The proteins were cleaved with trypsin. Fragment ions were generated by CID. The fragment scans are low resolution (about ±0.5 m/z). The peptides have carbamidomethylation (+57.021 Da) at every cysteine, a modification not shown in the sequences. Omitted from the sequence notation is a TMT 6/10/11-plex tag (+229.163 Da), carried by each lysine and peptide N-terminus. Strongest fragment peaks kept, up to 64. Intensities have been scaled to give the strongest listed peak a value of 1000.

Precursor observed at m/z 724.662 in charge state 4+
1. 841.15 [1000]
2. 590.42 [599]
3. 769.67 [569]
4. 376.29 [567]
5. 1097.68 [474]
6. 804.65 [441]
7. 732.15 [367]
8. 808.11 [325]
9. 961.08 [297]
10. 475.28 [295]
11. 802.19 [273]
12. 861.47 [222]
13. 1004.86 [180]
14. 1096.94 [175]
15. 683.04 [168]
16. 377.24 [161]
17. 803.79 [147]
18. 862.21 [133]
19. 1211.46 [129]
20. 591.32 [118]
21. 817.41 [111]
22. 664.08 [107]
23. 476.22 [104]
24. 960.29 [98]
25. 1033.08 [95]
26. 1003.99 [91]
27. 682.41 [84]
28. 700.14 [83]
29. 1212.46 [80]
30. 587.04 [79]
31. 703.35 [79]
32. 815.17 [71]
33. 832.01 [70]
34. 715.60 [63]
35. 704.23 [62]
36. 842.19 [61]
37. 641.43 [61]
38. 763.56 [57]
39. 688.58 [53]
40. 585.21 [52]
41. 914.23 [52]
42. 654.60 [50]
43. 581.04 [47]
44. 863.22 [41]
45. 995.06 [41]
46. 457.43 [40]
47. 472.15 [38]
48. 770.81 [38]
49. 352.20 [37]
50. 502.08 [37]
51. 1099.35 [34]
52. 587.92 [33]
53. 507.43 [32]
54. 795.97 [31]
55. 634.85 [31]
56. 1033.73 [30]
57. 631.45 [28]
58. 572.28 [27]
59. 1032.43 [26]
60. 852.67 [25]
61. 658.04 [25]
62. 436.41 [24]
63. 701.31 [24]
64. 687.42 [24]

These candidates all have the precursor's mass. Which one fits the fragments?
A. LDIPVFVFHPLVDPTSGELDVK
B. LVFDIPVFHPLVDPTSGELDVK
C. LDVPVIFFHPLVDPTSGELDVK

Candidate B: LVFDIPVFHPLVDPTSGELDVK.

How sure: 99%
Explained peaks:
376.29,y1 +K
475.28,y2 +V
590.42,y3 +D
703.35,y4 +L
817.41,b5
803.79,b12^2+
861.47,b13^2+ +D
960.29,b15^2+ +PT
1003.99,b16^2+ +S
1211.46,b20^2+
769.67,y19^3+ or b19^3+
1096.94,y18^2+ or b18^2+
377.24,y1 M+1
476.22,y2 M+1
591.32,y3 M+1